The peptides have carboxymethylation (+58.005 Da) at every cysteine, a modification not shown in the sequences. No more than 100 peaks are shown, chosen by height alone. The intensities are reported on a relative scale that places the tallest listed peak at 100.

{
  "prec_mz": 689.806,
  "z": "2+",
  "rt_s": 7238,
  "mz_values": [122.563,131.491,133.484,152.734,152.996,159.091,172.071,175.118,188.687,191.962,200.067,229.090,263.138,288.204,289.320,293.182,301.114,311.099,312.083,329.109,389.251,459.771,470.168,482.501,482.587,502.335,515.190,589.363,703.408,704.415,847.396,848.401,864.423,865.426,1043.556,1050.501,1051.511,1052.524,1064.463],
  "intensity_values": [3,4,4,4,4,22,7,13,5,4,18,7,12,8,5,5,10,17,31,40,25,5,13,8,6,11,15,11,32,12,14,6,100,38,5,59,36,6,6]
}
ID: [Formyl]-GNEWCNSLTIR
Assignment confidence: 85%
Other possibilities: nothing close
Molecular formula: C57H87N17O21S; Intensity explained: 83%
Ions assigned:
* 159.09 = W immonium
* 172.07 = a2+
* 175.12 = y1+
* 200.07 = b2+
* 288.20 = y2+
* 301.11 = a3+
* 311.10 = b3-H2O+
* 312.08 = b3-NH3+
* 329.11 = b3+
* 389.25 = y3+
* 502.34 = y4+
* 515.19 = b4+
* 589.36 = y5+
* 703.41 = y6+
* 704.42 = y6+ 13C
* 847.40 = y7-NH3+
* 848.40 = y7-NH3+ 13C
* 864.42 = y7+
* 865.43 = y7+ 13C
* 1050.50 = y8+
* 1051.51 = y8+ 13C

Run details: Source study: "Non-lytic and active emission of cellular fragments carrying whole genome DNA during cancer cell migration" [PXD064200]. The sample derives from Mus musculus. Protein cleavage by trypsin. Instrument for these spectra: Orbitrap Fusion.